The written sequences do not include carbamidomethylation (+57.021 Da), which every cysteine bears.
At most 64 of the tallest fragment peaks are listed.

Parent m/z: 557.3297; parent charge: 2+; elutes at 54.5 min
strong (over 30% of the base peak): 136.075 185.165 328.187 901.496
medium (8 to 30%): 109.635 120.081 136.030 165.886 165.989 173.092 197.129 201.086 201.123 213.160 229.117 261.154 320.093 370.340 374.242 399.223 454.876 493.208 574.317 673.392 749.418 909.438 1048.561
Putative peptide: LVDLVAELNK, probability 0.99
Formula: C50H88N12O16; Calculated mass: 1112.6441 Da; Precursor mass error: +0.6 ppm; Explained intensity: 62%; Cleavages seen: 6 of 9; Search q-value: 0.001; Neutral mass: 1112.645 Da; Peptide ends: one end was not made by the enzyme; Order taken from the database: L1-V2, A6-E7, N9-K10
Ions assigned: 261.154 (y2); 374.242 (y3); 574.317 (y5); 673.392 (y6); 901.496 (y8); 213.160 (b2); 328.187 (b3); 185.165 (a2); 173.092 (AE-CO internal); 201.086 (AE internal); 201.123 (DL-CO internal); 229.117 (DL internal); 399.223 (DLVA internal)

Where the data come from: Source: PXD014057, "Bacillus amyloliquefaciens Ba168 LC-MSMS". Source organism: Bacillus amyloliquefaciens. Sample conditions: strain: Ba168 (CGMCC 6462); material: culture supernatant proteins; medium: inorganic nitrogen medium (glucose, ammonium sulfate); time: 72 h; extract: ammonium sulfate precipitate, tryptic digest. Digested with trypsin. Source instrument: Q Exactive.